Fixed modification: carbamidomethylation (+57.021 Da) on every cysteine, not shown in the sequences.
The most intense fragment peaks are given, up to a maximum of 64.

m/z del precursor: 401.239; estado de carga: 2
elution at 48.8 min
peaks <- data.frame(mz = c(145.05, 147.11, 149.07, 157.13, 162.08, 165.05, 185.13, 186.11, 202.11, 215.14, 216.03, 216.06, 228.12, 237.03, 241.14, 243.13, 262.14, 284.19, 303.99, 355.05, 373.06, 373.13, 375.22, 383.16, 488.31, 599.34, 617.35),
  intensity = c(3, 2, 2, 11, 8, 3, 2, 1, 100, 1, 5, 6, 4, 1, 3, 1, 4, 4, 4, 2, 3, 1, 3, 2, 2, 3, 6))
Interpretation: AIELLDK 98%
Modifications: none; Intensity explained: 17%; Measured neutral mass: 800.463 Da
What each peak is: [(147.11, "y1+"), (157.13, "a2+"), (185.13, "b2+"), (262.14, "y2+"), (375.22, "y3+"), (488.31, "y4+"), (599.34, "y5-H2O+"), (617.35, "y5+")]

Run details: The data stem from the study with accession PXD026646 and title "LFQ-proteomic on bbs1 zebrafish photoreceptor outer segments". Taxonomy: Danio rerio. Study of the role of Bbs1/BBSome in zebrafish photoreceptor outer segment protein composition. Outer segments were mechanically isolated and sucrose-gradient enriched from adult (5 month) zygotic bbs1 mutants and wild-type sibling controls (4 pooled samples each) and analysed by label-free quantitative proteomics. Outer segments isolated from dissected retinae, sucrose gradient enrichment, iST kit digestion (trypsin), iRT spike-in; nanoLC C18 (M-Class) on Q Exactive HF-X, DDA top20 HCD, label-free quantification. Sample details: material: photoreceptor outer segments (retina); genotype: wild type sibling; time: adult, 5 months; extract: sucrose gradient enriched outer segments. Peptides were produced with trypsin as the protease. Precursor fragmentation: HCD.